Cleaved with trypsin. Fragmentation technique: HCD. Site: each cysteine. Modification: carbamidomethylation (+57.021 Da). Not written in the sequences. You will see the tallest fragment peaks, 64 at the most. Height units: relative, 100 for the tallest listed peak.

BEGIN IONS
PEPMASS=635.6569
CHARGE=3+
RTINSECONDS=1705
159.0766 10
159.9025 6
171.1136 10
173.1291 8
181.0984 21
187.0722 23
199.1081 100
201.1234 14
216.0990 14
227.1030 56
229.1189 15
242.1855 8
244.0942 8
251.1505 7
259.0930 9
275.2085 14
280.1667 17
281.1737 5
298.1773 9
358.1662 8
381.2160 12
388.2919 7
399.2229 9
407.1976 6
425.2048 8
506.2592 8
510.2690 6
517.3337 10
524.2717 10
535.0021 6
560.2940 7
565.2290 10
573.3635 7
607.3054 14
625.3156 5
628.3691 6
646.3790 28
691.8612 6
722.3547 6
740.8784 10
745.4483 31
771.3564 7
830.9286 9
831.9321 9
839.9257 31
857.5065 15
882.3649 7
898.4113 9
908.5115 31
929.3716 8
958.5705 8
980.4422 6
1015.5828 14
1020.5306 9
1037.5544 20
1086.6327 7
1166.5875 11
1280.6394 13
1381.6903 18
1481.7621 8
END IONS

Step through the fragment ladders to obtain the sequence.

Precursor: m/z 635.6569; charge: 3+; neutral mass: 1903.949 Da.

y series from the C-terminal end, starting value H2O + H+ (19.018):
y2 275.2085: +256.1907 = tentatively K + K
y3 388.2919: +113.0834 = L/I
y4 517.3337: +129.0418 = E
y5 646.3790: +129.0453 = E
y6 745.4483: +99.0693 = V
y7 908.5115: +163.0632 = Y
y8 1037.5544: +129.0429 = E
y9 1166.5875: +129.0331 = E
y10 1280.6394: +114.0519 = N
y11 1381.6903: +101.0509 = T
From the end of the y ladder to the whole peptide (MH+): 523.27 = a gap, not read here

The b series is read from the N-terminus and starts from a proton (1.007):
b2 227.1030: +226.0957 = a gap that may be E + P (this step gives no order)
b4 425.2048: +198.1018 = a gap that may be P + T (this step gives no order)
b5 524.2717: +99.0669 = V
b6 625.3156: +101.0439 = T

Combined: <226.0957><198.1018>VTNEEYVEEL<256.1907>. These steps give only the mass of each gap. I and L are not distinguished.

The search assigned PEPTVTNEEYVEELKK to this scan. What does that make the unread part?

PE weighs 226.095, for the gap of 226.0957.
PT weighs 198.100, for the gap of 198.1018.
KK weighs 256.190, for the gap of 256.1907.
The peptide's calculated mass is 1903.941 Da.

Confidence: near certain, 99%
Fragment ions:
| m/z | ion |
|---|---|
| 275.21 | y2 |
| 388.29 | y3 |
| 517.33 | y4 |
| 646.38 | y5 |
| 745.45 | y6 |
| 908.51 | y7 |
| 1037.55 | y8 |
| 1166.59 | y9 |
| 1280.64 | y10 |
| 1381.69 | y11 |
| 740.88 | y12++ |
| 839.93 | y14++ |
| 560.29 | y14+++ |
| 227.10 | b2 |
| 425.20 | b4 |
| 524.27 | b5 |
| 625.32 | b6 |
| 628.37 | y5-H2O |
| 1020.53 | y8-NH3 |
| 510.27 | y8-H2O++ |
| 830.93 | y14-H2O++ |
| 407.20 | b4-H2O |
| 506.26 | b5-H2O |
| 607.31 | b6-H2O |
| 199.11 | a2 |
| 173.13 | int TV-CO |
| 201.12 | int TV |
| 216.10 | int TN |
| 229.12 | int VE |
| 242.19 | int LK |
| 244.09 | int NE |
| 259.09 | int EE |
| 280.17 | int PTV-H2O |
| 298.18 | int PTV |
| 399.22 | int PTVT |